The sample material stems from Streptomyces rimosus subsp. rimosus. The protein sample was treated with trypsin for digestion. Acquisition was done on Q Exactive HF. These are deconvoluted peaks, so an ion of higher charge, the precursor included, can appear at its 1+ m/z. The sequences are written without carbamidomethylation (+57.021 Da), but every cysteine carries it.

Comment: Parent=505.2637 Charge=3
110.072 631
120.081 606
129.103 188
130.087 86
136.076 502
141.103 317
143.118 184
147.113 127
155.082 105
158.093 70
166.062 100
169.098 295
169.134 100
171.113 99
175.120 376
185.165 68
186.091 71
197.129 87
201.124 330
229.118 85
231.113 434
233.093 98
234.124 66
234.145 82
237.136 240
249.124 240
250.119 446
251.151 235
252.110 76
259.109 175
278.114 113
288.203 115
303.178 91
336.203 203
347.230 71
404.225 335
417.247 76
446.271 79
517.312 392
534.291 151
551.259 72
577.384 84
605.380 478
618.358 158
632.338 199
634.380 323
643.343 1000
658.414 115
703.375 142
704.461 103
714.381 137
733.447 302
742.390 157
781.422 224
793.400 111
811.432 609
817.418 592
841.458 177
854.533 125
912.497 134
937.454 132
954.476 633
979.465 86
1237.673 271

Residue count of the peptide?
13 amino acid residues.

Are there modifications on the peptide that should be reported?
None to report.

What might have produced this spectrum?
1) EFGLLHNADLTQR, 99%

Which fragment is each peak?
[(110.072, "imm H"), (120.081, "imm F"), (158.093, "y1-NH3"), (175.120, "y1"), (249.124, "a2"), (259.109, "b2-H2O"), (303.178, "y2"), (404.225, "y3"), (517.312, "y4"), (632.338, "y5"), (703.375, "y6"), (793.400, "b7-H2O"), (817.418, "y7"), (937.454, "y8-NH3"), (954.476, "y8"), (979.465, "b9-H2O"), (1237.673, "y11")]